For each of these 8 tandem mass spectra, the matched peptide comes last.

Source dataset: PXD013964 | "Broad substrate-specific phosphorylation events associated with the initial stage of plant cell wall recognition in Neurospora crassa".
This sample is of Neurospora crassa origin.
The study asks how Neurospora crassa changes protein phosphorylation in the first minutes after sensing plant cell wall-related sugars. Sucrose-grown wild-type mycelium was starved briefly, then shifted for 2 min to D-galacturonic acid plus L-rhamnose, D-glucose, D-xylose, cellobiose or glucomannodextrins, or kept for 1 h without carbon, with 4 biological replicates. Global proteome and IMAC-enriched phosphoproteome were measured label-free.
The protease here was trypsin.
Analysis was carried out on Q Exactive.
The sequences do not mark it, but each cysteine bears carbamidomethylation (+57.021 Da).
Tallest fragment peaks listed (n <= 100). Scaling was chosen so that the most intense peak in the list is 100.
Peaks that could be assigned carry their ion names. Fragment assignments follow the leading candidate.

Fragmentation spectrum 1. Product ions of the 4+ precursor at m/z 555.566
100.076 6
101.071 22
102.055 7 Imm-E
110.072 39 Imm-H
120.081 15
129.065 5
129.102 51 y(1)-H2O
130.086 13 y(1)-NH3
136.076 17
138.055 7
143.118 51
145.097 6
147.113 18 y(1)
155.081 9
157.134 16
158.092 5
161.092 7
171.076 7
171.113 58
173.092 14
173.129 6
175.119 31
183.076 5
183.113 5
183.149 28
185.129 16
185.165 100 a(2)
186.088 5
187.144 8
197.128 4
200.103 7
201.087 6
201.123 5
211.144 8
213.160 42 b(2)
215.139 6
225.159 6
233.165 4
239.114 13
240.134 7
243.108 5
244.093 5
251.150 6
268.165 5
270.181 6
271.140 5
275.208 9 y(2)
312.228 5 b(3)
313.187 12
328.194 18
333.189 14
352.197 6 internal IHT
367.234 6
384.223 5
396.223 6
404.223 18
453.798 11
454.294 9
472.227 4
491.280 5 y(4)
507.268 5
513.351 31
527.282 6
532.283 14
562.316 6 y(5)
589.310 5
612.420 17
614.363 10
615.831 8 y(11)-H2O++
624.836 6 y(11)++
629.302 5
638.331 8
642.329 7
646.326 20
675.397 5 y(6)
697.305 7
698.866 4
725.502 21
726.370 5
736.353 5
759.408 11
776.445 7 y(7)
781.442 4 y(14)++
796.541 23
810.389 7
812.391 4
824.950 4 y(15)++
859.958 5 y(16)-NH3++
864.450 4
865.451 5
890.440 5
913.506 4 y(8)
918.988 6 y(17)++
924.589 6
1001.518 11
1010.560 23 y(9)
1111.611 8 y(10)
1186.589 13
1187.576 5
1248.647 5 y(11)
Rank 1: VIVATSSSLIHTPHTLASEKK
Est. probability: 99%
Mods: none; Elemental formula: C98H167N27O31; Calculated monoisotopic mass: 2218.2321 Da; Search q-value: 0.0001

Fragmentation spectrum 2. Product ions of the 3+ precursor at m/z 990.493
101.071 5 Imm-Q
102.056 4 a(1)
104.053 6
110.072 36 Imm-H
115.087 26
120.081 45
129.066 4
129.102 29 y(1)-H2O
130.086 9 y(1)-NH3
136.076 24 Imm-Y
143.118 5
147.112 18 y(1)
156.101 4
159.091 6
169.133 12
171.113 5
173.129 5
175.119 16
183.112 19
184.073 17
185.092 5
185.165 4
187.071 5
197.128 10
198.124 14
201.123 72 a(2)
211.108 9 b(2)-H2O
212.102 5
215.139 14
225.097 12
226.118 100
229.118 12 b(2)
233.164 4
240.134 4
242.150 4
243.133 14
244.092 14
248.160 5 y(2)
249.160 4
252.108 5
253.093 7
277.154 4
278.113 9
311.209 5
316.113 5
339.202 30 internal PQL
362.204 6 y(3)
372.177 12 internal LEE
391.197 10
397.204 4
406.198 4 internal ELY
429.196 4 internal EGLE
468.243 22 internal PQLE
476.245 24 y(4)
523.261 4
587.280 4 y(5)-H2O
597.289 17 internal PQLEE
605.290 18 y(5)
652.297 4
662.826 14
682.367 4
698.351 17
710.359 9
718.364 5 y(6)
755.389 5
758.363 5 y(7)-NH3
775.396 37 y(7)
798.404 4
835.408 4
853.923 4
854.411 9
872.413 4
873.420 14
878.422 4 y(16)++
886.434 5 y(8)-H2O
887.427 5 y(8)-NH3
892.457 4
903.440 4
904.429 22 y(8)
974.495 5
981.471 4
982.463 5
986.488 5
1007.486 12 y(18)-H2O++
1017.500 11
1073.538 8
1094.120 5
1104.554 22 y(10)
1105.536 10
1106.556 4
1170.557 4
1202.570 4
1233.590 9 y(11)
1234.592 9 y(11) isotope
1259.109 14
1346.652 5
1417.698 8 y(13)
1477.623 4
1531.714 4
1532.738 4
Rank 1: EVPQLEELYISHNALESLEGLENNTK
Est. probability: 99%
Mods: none; Elemental formula: C129H205N33O47; Calculated monoisotopic mass: 2968.4666 Da; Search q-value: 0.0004

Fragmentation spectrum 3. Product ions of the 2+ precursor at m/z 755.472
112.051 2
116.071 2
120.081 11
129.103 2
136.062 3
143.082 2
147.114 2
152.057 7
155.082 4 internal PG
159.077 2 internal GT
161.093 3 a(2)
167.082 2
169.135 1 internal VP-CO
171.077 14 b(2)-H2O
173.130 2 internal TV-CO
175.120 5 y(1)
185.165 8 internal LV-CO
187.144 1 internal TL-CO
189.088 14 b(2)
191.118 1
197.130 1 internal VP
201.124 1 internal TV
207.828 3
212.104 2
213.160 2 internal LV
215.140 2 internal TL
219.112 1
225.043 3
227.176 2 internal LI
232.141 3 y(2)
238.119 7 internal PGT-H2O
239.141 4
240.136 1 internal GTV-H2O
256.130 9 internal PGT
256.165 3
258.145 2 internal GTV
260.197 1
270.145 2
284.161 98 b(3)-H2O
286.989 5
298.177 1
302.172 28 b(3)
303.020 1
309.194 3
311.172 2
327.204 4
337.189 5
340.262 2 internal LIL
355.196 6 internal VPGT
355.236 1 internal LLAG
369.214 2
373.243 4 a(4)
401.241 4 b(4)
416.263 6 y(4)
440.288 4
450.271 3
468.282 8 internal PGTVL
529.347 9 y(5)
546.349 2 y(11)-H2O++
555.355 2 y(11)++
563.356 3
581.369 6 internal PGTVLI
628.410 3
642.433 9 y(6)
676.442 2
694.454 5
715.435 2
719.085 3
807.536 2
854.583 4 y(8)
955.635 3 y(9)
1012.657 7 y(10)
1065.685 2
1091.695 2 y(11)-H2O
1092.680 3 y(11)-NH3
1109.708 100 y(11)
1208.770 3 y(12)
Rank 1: STLVPGTVLILLAGR
Est. probability: 99%
Mods: none; Elemental formula: C69H124N18O19; Calculated monoisotopic mass: 1508.9290 Da; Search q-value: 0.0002

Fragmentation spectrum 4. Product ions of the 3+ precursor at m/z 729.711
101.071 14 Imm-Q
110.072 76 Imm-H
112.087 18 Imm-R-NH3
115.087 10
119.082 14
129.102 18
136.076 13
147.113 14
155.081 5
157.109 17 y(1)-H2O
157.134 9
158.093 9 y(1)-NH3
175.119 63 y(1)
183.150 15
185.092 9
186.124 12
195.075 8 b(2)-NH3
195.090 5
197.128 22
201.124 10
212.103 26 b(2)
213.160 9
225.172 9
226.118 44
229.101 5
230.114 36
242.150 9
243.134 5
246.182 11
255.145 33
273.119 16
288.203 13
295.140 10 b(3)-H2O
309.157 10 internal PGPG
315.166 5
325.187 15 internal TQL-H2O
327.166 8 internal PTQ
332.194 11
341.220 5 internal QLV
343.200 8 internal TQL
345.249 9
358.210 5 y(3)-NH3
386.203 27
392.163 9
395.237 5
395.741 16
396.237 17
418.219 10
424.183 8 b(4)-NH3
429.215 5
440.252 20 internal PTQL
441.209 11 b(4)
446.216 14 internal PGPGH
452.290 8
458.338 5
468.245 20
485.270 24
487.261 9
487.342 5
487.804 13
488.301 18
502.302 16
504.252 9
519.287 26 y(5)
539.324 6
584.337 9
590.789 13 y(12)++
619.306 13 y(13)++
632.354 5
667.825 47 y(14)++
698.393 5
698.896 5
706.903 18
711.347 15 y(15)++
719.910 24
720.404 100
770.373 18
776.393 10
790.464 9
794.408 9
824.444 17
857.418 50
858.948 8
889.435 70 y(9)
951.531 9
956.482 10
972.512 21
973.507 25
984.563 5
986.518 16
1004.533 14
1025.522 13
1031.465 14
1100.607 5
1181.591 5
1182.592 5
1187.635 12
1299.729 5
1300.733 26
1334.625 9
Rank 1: NPTQLVISPGPGHPGTDSGISR
Est. probability: 90%
Mods: none; Elemental formula: C93H151N29O32; Calculated monoisotopic mass: 2186.1080 Da; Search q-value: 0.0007

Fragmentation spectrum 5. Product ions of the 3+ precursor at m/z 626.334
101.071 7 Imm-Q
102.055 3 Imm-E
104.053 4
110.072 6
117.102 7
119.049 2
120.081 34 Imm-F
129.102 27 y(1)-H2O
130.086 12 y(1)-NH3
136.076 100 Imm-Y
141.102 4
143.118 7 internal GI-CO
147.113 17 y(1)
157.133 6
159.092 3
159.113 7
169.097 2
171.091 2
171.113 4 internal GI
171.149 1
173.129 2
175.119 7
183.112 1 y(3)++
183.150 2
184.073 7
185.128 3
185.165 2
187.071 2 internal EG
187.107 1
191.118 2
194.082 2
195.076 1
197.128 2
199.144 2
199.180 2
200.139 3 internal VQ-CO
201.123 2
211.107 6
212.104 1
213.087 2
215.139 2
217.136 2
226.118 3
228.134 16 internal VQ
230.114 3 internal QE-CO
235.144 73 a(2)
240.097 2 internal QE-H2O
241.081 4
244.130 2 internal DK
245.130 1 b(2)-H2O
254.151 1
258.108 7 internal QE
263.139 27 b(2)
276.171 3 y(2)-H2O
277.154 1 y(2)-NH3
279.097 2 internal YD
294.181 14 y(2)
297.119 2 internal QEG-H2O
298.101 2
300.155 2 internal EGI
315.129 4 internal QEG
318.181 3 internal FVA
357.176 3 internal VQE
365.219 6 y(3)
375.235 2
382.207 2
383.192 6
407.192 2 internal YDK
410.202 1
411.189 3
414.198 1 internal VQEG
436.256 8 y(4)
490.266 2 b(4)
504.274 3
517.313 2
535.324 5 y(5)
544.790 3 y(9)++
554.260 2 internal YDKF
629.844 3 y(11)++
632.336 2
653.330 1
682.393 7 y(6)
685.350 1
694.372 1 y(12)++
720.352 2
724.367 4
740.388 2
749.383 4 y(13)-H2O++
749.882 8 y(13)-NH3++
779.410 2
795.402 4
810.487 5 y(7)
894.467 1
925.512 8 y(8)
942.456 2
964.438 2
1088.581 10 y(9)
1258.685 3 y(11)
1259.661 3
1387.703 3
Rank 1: VYVQEGIYDKFVAAFK
Est. probability: 99%
Mods: none; Elemental formula: C91H133N19O24; Calculated monoisotopic mass: 1875.9771 Da; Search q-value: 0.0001

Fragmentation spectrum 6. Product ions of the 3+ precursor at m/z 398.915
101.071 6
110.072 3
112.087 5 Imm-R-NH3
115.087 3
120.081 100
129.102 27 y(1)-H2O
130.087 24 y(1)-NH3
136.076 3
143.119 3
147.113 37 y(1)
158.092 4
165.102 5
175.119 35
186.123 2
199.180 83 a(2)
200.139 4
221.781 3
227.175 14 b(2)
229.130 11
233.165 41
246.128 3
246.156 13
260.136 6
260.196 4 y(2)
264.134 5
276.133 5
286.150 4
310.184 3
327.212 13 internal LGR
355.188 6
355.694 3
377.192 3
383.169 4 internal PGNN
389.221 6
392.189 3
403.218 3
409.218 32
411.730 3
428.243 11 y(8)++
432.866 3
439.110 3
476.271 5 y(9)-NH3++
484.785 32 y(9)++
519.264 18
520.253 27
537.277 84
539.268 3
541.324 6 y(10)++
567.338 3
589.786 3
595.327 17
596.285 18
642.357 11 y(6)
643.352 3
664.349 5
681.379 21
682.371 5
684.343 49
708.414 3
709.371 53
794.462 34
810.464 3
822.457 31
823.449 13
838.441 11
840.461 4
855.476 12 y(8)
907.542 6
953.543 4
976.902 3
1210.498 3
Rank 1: ILLGRPGNNLK
Est. probability: 99%
Mods: none; Elemental formula: C53H95N17O14; Calculated monoisotopic mass: 1193.7244 Da; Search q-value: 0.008

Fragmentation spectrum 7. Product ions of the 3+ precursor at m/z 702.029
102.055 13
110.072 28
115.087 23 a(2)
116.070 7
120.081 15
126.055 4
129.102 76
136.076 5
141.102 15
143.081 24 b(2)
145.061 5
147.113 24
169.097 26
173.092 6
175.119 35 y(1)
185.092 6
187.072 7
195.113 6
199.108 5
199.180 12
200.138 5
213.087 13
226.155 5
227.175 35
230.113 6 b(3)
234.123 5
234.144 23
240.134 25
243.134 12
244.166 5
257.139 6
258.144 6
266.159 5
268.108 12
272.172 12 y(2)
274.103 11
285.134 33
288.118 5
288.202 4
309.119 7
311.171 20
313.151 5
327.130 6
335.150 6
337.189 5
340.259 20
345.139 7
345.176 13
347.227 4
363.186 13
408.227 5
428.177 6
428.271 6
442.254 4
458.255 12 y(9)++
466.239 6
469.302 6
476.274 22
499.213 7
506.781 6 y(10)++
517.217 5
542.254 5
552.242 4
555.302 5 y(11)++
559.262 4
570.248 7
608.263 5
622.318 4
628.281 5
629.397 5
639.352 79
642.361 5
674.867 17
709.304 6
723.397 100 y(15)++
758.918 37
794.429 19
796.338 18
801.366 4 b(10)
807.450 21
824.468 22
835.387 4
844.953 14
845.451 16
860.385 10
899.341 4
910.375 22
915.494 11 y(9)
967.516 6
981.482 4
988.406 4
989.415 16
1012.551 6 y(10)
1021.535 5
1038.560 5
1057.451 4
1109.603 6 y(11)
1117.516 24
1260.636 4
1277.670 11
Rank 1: AASSASSPAAPPPPPPPPSAPPR
Est. probability: 90%
Mods: none; Elemental formula: C94H146N26O29; Calculated monoisotopic mass: 2103.0749 Da; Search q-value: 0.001

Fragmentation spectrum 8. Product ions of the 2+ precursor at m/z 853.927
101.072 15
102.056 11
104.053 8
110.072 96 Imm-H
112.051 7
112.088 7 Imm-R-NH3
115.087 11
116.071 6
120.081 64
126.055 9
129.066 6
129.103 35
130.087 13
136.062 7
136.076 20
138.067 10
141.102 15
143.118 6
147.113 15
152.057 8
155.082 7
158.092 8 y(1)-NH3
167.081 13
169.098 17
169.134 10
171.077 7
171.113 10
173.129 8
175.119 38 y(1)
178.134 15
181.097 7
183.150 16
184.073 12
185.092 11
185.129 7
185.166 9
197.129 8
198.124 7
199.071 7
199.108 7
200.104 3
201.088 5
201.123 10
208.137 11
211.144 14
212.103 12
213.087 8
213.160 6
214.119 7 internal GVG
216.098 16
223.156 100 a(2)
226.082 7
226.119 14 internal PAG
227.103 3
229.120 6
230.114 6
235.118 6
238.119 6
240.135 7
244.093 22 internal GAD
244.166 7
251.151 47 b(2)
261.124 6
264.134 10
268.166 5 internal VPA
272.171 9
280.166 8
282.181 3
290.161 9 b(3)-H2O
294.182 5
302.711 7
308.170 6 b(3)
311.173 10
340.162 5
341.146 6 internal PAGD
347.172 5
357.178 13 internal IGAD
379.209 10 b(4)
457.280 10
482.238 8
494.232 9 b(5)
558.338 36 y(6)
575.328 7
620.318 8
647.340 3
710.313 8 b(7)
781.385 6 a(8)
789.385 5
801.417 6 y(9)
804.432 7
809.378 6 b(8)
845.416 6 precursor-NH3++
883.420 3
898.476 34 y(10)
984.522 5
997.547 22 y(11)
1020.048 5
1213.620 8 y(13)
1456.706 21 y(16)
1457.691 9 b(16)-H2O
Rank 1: HIGADTDVPAGDIGVGGR
Est. probability: 99%
Mods: none; Elemental formula: C71H115N23O26; Calculated monoisotopic mass: 1705.8384 Da; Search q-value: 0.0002